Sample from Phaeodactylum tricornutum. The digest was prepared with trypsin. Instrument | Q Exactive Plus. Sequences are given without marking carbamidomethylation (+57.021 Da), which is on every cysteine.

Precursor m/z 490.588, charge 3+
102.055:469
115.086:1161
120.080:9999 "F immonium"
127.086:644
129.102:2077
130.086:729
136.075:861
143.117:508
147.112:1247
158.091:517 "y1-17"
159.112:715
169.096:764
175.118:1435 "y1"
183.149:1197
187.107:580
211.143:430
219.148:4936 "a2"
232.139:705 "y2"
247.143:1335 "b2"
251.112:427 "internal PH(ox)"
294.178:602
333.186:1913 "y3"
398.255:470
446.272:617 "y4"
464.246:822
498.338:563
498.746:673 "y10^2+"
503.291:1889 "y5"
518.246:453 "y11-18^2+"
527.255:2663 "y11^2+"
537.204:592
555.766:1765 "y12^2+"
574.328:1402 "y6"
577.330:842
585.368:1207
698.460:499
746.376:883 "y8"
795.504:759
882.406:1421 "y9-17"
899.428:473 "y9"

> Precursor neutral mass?
(m/z − 1.00728) × 3 = 1468.742 Da.

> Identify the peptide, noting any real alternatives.
1. FVIGGPH(ox)GDAGLTGR - probable, 90%

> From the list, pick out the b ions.
b2.

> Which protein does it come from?
S-adenosylmethionine synthase (PHATRDRAFT_bd913, B7S466), residues 237 to 251.

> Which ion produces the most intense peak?
mz=120.080; ion=F immonium; description=the immonium ion of phenylalanine

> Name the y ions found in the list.
y1, y2, y3, y4, y5, y6, y8, y9, y10, y11 and y12.